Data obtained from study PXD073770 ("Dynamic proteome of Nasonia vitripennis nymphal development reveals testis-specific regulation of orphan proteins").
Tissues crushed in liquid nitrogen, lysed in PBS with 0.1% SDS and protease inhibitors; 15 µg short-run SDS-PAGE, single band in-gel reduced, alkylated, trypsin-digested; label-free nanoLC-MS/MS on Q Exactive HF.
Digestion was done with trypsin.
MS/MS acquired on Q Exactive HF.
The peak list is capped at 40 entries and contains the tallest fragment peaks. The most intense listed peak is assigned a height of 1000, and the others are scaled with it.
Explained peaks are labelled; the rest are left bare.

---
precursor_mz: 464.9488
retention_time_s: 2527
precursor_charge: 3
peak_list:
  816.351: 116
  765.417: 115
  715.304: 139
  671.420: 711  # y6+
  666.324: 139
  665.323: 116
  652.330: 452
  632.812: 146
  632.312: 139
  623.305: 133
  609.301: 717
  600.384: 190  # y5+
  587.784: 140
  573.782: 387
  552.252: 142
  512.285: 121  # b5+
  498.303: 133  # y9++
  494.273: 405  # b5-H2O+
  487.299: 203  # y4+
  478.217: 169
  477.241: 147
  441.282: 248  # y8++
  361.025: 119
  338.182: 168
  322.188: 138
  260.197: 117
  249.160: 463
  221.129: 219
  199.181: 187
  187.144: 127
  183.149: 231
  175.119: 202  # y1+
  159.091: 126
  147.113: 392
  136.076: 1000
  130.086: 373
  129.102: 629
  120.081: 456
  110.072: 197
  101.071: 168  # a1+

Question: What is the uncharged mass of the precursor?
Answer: The value is 1391.825 Da, the product of (m/z − 1.00728) and 3.

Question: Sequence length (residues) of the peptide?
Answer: Its length is 13 residues.

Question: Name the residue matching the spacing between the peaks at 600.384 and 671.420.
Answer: For a gap of 71.036, the match is alanine (A), with residue mass 71.037.

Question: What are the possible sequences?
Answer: QAVVNPIALSKPR 0.99

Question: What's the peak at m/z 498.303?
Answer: At m/z 498.303: y9++, corresponding to the last 9 residues (NPIALSKPR), charge 2+.

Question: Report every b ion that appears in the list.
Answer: b5.

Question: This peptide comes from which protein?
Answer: Transketolase-like pyrimidine-binding domain-containing protein (A0A7M7HBB3), residues 84 to 96 (other genes whose proteins hold it: 1).